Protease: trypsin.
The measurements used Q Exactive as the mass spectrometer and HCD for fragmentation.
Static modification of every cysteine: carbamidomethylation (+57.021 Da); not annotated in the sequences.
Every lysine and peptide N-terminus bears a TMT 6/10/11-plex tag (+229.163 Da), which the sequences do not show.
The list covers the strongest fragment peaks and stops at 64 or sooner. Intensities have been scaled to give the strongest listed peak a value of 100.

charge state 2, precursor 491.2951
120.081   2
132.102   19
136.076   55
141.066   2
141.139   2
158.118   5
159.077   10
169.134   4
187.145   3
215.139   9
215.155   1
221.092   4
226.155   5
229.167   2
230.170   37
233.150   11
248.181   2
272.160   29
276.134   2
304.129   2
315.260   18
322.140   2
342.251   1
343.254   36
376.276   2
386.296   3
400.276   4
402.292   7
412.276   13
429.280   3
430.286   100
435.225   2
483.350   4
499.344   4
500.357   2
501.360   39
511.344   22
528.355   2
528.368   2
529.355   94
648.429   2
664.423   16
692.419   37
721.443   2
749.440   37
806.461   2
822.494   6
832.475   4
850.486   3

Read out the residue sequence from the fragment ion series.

Converting the precursor at m/z 491.2951 (2+) to neutral mass gives 980.576 Da.

Start at 1.007 (a proton) and follow the b series from the N-terminus:
b1 343.254: +342.247 = L/I with the terminal +229.16
b2 430.286: +87.032 = S
b3 529.355: +99.069 = V
b4 692.419: +163.064 = Y
b5 749.440: +57.021 = G
b6 850.486: +101.046 = T
From the final b ion to the whole peptide (MH+ minus water): 113.09 = L/I

The peptide assignment is ISVYGTL, for which the calculated mass is 980.575 Da. The masses do not tell L from I, so that choice is not read from the ladders.

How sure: firm, 99%
Peaks accounted for:
  430.286 b2
  529.355 b3
  136.076 imm(Y)
  501.360 a3
  692.419 b4
  230.170 whole tag
  749.440 b5
  343.254 b1
  272.160 y3-H2O
  511.344 b3-H2O
  132.102 y1
  315.260 a1
  664.423 a4
  412.276 b2-H2O
  233.150 y2
  159.077 internal GT
  215.139 y2-H2O
  402.292 a2
  822.494 a6
  832.475 b6-H2O
  221.092 internal YG
  850.486 b6
  322.140 internal YGT
  141.066 internal GT-H2O
  435.225 y4-H2O
  721.443 a5
  304.129 internal YGT-H2O